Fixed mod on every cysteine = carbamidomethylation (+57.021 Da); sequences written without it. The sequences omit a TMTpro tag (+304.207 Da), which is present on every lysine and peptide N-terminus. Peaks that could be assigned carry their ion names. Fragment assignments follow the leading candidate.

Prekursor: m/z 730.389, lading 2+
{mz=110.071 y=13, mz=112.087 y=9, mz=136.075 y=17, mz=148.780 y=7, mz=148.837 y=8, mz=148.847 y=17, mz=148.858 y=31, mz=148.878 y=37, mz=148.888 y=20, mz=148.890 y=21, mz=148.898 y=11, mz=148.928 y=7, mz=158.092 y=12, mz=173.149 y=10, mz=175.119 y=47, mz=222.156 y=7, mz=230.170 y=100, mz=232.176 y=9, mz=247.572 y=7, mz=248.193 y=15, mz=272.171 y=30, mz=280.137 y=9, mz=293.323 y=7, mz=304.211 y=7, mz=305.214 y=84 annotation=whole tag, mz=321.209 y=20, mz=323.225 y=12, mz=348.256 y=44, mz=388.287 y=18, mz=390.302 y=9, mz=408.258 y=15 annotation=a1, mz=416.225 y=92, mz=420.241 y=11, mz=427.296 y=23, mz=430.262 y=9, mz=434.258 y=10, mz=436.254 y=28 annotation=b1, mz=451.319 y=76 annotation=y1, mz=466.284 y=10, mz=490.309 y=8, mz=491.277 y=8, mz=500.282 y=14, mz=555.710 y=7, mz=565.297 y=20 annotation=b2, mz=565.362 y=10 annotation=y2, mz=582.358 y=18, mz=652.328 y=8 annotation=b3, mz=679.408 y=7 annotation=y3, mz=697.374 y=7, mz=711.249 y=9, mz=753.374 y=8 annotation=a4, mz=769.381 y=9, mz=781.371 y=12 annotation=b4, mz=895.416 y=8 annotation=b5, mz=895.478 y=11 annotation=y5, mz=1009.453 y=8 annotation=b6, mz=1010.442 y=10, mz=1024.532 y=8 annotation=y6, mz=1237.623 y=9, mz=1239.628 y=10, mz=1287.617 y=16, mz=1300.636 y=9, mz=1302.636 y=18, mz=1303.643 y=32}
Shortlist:
#1 MESENNK 99%
Calculated monoisotopic mass: 1458.7634 Da | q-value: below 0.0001 | Protein match: Transcription factor SOX-6 (Sox6, P40645) | Location: 79-85 | Organism: Mus musculus | Order not fixed by the main ion series: none

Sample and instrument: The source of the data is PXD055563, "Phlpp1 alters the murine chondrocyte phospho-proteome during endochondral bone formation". Source species: Mus musculus. Conditions of this sample: material: chondrocytes; extract: total protein (unenriched); fraction: 09. The enzyme used for digestion was trypsin. The instrument used was Orbitrap Fusion Lumos.